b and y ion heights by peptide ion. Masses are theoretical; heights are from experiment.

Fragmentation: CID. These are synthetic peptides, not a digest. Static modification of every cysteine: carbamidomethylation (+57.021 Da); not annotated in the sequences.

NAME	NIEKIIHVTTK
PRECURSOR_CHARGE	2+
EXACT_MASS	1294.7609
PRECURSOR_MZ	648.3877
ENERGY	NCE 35
    m/z (Th)    intensity   annotation
     228.134           10           b2
     248.160            4           y2
     349.208           14           y3
     356.224            3         b6^2
     357.177           14           b3
     448.277           17           y4
     470.303            6         y8^2
     474.287           81         b8^2
     485.272            6           b4
     524.811            4         b9^2
     534.824           21         y9^2
     575.335            9        b10^2
     585.336           29           y5
     591.366           17        y10^2
     598.356           60           b5
     698.420           33           y6
     711.440           13           b6
     811.504           40           y7
     848.499           81           b7
     939.599           26           y8
     947.567           19           b8
    1048.615           17           b9
    1068.641           30           y9
    1149.663          100          b10

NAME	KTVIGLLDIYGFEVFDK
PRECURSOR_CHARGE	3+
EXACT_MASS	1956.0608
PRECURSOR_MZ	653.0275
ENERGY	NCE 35
    m/z (Th)    intensity   annotation
     262.140            6           y2
     329.218            2           b3
     392.697            4         y6^2
     409.208           19           y3
     420.763            3         b8^2
     421.208            7         y7^2
     442.302            6           b4
     477.305           18         b9^2
     499.324            2           b5
     502.740           33         y8^2
     508.277           15           y4
     558.837           16        b10^2
     559.282           28         y9^2
     587.348           15        b11^2
     612.408            9           b6
     616.795            3        y10^2
     637.319           18           y5
     660.882            2        b12^2
     673.337            5        y11^2
     725.492           29           b7
     758.390            3        y13^2
     774.937           32        b14^2
     784.388           26           y6
     814.932            3        y14^2
     840.519           31           b8
     841.409          100           y7
     848.471           21        b15^2
     905.985           23        b16^2
     914.990            1        y16^2
     953.603           34           b9
    1004.472           46           y8
    1116.666            3          b10
    1117.556            4           y9
    1173.688            3          b11
    1232.583            2          y10

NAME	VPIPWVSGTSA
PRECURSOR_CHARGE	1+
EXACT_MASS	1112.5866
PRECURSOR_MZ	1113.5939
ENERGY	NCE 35
    m/z (Th)    intensity   annotation
     521.257            4           y6
     593.345           10           b5
     692.413           20           b6
     707.336            1           y7
     779.445            4           b7
     804.389          100           y8
     836.466            4           b8
     917.473           10           y9
     937.514           11           b9
    1014.525            5          y10
    1024.546            9          b10

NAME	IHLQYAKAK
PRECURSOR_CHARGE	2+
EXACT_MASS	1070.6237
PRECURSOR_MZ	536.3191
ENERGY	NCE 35
    m/z (Th)    intensity   annotation
     218.150            4           y2
     251.150           51           b2
     328.182            2         b5^2
     346.245            5           y3
     364.234           26           b3
     417.282            5           y4
     463.266            4         b8^2
     479.777           44         y8^2
     492.293            8           b4
     580.345           14           y5
     655.356            5           b5
     708.404           27           y6
     726.393           11           b6
     821.488          100           y7
     854.488            8           b7
     925.525            6           b8

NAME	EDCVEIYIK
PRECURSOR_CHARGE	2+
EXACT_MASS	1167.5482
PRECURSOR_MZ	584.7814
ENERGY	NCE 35
    m/z (Th)    intensity   annotation
     245.077            3           b2
     260.197           13           y2
     382.731            1         y6^2
     405.107            4           b3
     423.260           75           y3
     462.747           12         y7^2
     504.176            4           b4
     520.260            5         y8^2
     536.344           44           y4
     633.218            3           b5
     665.387          100           y5
     746.303            5           b6
     764.455           23           y6
     909.366            2           b7
     924.486            8           y7
    1022.450            4           b8
    1039.513            2           y8

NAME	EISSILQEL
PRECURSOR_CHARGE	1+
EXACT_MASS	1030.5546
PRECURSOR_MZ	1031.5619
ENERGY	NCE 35
    m/z (Th)    intensity   annotation
     330.166            1           b3
     389.203            9           y3
     417.198            4           b4
     502.287           27           y4
     530.282           20           b5
     615.371           10           y5
     643.366           23           b6
     702.403            9           y6
     771.425           42           b7
     789.435           19           y7
     900.467          100           b8

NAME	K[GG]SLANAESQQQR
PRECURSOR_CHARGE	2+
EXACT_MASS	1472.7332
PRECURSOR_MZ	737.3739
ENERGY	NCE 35
    m/z (Th)    intensity   annotation
     303.178           13           y2
     330.177           15           b2
     350.193            5         b6^2
     414.714            3         b7^2
     431.236           26           y3
     443.261           39           b3
     514.298           42           b4
     516.247            2         y9^2
     522.259            2         b9^2
     559.295           24           y4
     616.305            3        y11^2
     628.341           28           b5
     646.327           95           y5
     699.378           26           b6
     775.369           62           y6
     828.421           39           b7
     846.406           64           y7
     915.453           10           b8
     960.449          100           y8
    1031.486           69           y9
    1043.512           13           b9
    1144.571           58          y10
    1171.570           12          b10
    1231.603            8          y11
    1299.629           13          b11

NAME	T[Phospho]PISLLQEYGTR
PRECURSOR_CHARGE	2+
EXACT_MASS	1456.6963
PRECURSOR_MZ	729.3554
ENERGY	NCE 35
    m/z (Th)    intensity   annotation
     276.167            6           y2
     279.074            3           b2
     333.188           23           y3
     392.158           25           b3
     479.190            7           b4
     490.264            2         y8^2
     496.251           37           y4
     533.780            3         y9^2
     590.322           31        y10^2
     592.274            2           b5
     625.294           35           y5
     638.848           34        y11^2
     705.358            6           b6
     753.353           55           y6
     833.417            4           b7
     866.437           48           y7
     962.459            7           b8
     979.521           27           y8
    1066.553          100           y9
    1125.523            4           b9
    1179.637            7          y10
    1182.544            2          b10
    1276.690            7          y11

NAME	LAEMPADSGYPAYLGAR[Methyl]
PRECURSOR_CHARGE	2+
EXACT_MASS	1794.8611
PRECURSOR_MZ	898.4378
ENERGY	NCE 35
    m/z (Th)    intensity   annotation
     314.171            8           b3
     317.193            3           y3
     430.277            4           y4
     445.212           12           b4
     462.751            1         y8^2
     534.777            1        y10^2
     542.264            2           b5
     593.341            4           y5
     613.301            3           b6
     664.378            3           y6
     676.336           68        y13^2
     728.328           11           b7
     741.856           34        y14^2
     761.430           76           y7
     806.377           10        y15^2
     815.360            8           b8
     841.896            5        y16^2
     872.382            8           b9
     924.494           11           y8
     981.515           23           y9
    1035.445           32          b10
    1068.547           17          y10
    1183.574           15          y11
    1203.535            2          b12
    1254.611            8          y12
    1351.664          100          y13
    1366.598            2          b13
    1479.682            5          b14
    1482.705            2          y14
    1607.741            2          b16

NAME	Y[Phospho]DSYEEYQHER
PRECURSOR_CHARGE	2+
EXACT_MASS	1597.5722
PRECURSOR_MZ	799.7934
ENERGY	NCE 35
    m/z (Th)    intensity   annotation
     304.162            7           y2
     359.064            7           b2
     431.196            1         y6^2
     441.220           25           y3
     446.096            7           b3
     495.717            3         y7^2
     569.279           27           y4
     577.249           14         y8^2
     609.159            1           b4
     620.765          100         y9^2
     678.279            6        y10^2
     732.342           56           y5
     738.202            8           b5
     861.385           48           y6
     867.244            7           b6
     990.428           46           y7
    1030.308            6           b7
    1153.491            9           y8
    1158.366            5           b8
    1240.523            3           y9
    1295.425            8           b9
    1424.468           10          b10

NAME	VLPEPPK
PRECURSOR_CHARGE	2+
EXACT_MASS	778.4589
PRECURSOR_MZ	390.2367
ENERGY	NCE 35
    m/z (Th)    intensity   annotation
     213.160           42           b2
     284.160           40         y5^2
     341.218            1           y3
     567.314          100           y5

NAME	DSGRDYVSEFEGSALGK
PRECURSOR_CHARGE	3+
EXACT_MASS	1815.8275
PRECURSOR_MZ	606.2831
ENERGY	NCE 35
    m/z (Th)    intensity   annotation
     204.134           13           y2
     317.218            9           y3
     331.179            1         y7^2
     388.255           14           y4
     397.177           17         b7^2
     404.714           30         y8^2
     416.189            1           b4
     440.693            7         b8^2
     469.235            5         y9^2
     475.287           12           y5
     505.215           36         b9^2
     512.751           35        y10^2
     531.216            2           b5
     532.309          100           y6
     562.285            4        y11^2
     578.749           64        b10^2
     643.270           66        b11^2
     643.817           41        y12^2
     661.352           55           y7
     671.781           17        b12^2
     694.279            7           b6
     701.330            1        y13^2
     715.297           11        b13^2
     750.815           18        b14^2
     793.348           44           b7
     807.892           69        y15^2
     808.420           68           y8
     835.868           11        b16^2
     880.380           10           b8
     937.463            7           y9
    1009.422           26           b9
    1024.495           13          y10
    1156.491            3          b10

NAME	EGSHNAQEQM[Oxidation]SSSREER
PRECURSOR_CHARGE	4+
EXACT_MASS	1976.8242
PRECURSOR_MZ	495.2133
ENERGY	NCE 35
    m/z (Th)    intensity   annotation
     175.119            5           y1
     255.128            2         y6^3
     298.625           11         b6^2
     304.162            5           y2
     333.150            2         y8^3
     338.672            2         y5^2
     362.654            7         b7^2
     375.837           23         y9^3
     382.188            5         y6^2
     411.162            7           b4
     418.851           39        y10^3
     425.704           34         y7^2
     427.175            9         b8^2
     433.204            9           y3
     461.537           23        y11^3
     485.216           32        y12^3
     499.222           11         y8^2
     515.883            7        b14^3
     523.230            7        y13^3
     558.897            5        b15^3
     563.251           73         y9^2
     564.722           16        b10^2
     568.917            5        y14^3
     596.242           14           b6
     601.911            7        b16^3
     616.935           11        y16^3
     627.773          100        y10^2
     691.802           20        y11^2
     695.270            2        b13^2
     724.301            5           b7
     727.320            2        y12^2